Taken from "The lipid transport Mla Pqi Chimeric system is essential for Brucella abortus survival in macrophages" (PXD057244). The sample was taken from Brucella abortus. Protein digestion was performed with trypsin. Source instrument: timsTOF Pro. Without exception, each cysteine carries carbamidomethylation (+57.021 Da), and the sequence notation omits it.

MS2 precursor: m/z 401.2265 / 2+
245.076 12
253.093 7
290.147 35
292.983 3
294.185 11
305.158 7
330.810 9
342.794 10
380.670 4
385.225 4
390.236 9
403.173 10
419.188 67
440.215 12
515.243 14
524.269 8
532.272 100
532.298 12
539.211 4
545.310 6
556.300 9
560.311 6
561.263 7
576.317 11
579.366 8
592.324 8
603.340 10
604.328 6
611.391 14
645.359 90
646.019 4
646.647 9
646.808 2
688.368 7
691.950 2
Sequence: GVLIEDR - confident
Calculated mass: 800.4392 Da
Share of listed intensity explained: 59%
Backbone bonds with an ion: 4 of 6
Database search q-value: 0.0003
Source protein: Urease accessory protein UreG 2 (ureG2, Q57CE5)
Position in protein: 57-63
Species: Brucella abortus
Precursor neutral mass: 800.438 Da
Order not shown by the fragments: G1-V2, D6-R7
Peak annotations:
245.076 12 internal-ED
253.093 7 none
290.147 35 y2
292.983 3 none
294.185 11 none
305.158 7 none
330.810 9 none
342.794 10 none
380.670 4 none
385.225 4 none
390.236 9 none
403.173 10 none
419.188 67 y3
440.215 12 none
515.243 14 y4-NH3
524.269 8 none
532.272 100 y4
532.298 12 none
539.211 4 none
545.310 6 none
556.300 9 none
560.311 6 none
561.263 7 none
576.317 11 none
579.366 8 none
592.324 8 none
603.340 10 none
604.328 6 none
611.391 14 none
645.359 90 y5
646.019 4 none
646.647 9 none
646.808 2 none
688.368 7 none
691.950 2 none